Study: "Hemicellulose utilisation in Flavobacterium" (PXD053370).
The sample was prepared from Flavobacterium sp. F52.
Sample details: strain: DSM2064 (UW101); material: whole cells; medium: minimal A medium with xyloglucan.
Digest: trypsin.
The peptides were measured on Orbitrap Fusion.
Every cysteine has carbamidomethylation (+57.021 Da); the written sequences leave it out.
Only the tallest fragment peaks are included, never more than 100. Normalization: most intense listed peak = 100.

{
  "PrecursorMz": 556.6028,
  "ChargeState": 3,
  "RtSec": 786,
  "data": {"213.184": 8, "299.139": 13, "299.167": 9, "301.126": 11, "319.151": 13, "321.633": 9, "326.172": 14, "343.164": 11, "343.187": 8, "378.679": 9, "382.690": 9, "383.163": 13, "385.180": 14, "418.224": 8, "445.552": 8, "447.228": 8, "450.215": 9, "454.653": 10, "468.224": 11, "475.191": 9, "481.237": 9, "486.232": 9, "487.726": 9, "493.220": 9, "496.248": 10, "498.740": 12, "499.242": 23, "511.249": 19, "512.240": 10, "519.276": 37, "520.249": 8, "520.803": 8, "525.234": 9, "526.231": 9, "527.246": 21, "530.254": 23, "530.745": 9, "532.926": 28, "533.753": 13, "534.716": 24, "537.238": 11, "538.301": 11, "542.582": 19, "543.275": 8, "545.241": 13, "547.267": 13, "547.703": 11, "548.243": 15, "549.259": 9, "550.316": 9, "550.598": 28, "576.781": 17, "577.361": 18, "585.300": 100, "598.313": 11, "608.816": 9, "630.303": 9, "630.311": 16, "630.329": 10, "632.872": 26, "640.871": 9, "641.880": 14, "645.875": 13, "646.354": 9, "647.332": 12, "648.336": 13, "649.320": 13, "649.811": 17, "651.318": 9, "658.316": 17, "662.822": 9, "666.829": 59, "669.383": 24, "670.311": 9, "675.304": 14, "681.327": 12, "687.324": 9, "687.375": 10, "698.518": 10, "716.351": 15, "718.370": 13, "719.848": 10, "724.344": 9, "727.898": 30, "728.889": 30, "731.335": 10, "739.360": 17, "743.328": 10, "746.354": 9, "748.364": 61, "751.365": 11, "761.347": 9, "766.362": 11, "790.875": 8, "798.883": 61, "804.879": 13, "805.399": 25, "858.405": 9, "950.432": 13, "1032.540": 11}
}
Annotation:
ion	m/z
y4	519.276
y5	647.332
y6	718.370
y7	805.399
y10	1032.540
y11++	585.300
y12++	666.829
y13++	748.364
y13+++	499.242
y14++	798.883
y14+++	532.926
b9	950.432
b14++	761.347
y5-NH3	630.311
y11-NH3++	576.781
y12-NH3++	658.316
y13-H2O++	739.360
prec-H2O+++	550.598
Peptide matches:
1. ATYYHGGLSAQEKDK, probability 99%
Mass error: -5.1 ppm
Cleavages seen: 10 of 14
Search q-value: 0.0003